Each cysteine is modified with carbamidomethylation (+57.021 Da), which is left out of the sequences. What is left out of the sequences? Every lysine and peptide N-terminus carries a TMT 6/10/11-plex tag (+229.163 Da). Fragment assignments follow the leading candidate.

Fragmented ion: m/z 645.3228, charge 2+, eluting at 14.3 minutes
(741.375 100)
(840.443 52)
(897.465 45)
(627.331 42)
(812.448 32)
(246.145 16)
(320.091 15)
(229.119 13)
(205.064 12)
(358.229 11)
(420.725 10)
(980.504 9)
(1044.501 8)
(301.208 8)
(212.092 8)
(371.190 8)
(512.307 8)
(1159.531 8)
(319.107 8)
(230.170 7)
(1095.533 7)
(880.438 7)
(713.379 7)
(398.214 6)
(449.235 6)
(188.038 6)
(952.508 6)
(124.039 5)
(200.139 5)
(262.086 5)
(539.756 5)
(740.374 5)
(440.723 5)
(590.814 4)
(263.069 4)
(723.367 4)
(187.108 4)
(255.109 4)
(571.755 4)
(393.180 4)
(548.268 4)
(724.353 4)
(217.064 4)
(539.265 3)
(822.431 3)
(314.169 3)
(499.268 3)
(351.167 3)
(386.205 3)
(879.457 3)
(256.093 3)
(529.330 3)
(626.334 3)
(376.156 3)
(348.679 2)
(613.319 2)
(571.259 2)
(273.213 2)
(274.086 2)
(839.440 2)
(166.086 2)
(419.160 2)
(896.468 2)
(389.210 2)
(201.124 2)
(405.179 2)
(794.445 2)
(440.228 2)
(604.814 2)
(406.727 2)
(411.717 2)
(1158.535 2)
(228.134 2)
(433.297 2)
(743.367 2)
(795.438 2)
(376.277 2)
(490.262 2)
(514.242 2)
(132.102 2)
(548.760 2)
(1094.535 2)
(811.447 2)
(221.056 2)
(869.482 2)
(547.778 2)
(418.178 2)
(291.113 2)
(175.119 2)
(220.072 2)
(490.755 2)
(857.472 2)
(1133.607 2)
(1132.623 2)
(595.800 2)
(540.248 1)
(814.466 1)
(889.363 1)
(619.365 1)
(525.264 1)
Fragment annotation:
132.102 → y1
205.064 → int. GM[Oxidation]
228.134 → y2-H2O
229.119 → y2-NH3
230.170 → cleaved tag
246.145 → y2
262.086 → int. M[Oxidation]N
273.213 → a1
301.208 → b1
319.107 → int. GM[Oxidation]N
358.229 → b2
376.156 → y3-NH3
386.205 → y4-CH4SO
393.180 → y3
418.178 → int. NVGM[Oxidation]
512.307 → b4
627.331 → b5
713.379 → a6
723.367 → b6-H2O
724.353 → b6-NH3
741.375 → b6
812.448 → a7
822.431 → b7-H2O
840.443 → b7
879.457 → b8-H2O
880.438 → b8-NH3
897.465 → b8
980.504 → b9-CH4SO
1044.501 → b9
1158.535 → b10
Rank 1: AGPGDNVGM[Oxidation]NI, 99%
Modifications: oxidation on M9
Elemental formula: C50[13C]4H89N14[15N]O19S
Monoisotopic mass: 1288.6284 Da
Precursor mass error: +2.0 ppm
Intensity explained: 65%
Bond coverage: 9 of 10
Termini: one end was not made by the enzyme
Residues the ladder does not order: P3-G4

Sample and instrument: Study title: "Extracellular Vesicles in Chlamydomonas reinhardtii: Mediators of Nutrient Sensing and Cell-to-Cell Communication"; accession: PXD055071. The sample was taken from Chlamydomonas reinhardtii. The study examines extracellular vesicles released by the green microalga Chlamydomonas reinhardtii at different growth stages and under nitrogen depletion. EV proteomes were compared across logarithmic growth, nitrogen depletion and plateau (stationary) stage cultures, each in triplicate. Recorded for this sample: material: extracellular vesicles from culture medium. Digestion enzyme: trypsin. Instrument and fragmentation method: Orbitrap Fusion, HCD.